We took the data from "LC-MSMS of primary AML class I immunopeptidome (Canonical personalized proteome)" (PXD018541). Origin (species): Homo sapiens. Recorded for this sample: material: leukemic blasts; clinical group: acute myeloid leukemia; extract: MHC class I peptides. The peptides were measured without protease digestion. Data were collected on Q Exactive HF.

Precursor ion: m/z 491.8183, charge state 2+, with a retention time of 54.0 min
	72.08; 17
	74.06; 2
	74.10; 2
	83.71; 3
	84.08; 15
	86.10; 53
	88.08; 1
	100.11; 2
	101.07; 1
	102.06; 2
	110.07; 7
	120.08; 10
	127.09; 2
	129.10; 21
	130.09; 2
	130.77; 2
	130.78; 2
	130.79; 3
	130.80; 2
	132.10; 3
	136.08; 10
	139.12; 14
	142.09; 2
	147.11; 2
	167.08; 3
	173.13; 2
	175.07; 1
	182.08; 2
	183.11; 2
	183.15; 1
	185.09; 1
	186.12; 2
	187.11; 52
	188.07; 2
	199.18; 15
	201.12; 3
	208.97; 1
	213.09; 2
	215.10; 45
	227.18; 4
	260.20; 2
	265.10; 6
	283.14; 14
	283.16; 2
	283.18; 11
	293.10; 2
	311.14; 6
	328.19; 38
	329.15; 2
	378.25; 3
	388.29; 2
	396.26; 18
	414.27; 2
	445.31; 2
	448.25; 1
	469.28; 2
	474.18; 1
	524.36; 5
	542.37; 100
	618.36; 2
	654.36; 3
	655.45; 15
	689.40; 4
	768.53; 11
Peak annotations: y1 (147.11); y2 (260.20); y3 (388.29); y4 (445.31); y5 (542.37); y6 (655.45); y7 (768.53); b2 (215.10); b3 (328.19); y1-H2O (129.10); y1-NH3 (130.09); a2 (187.11); internal-GK (186.12); internal-LI-CO (199.18); internal-LI (227.18); internal-PGK (283.18); internal-IPGK (396.26); V immonium (72.08); K-NH3 immonium (84.08); L/I immonium (86.10)
Best match: DVLIPGKLK
Match confidence: confident, 99%
Calculated mass: 981.6223 Da | Precursor error: -0.2 ppm | Matched intensity: 74% | Protein: Endoplasmic reticulum resident protein 44 (ERP44, Q9BS26) | Location: 337-345 | Taxon: Homo sapiens | Residues whose order the peaks leave open: D1-V2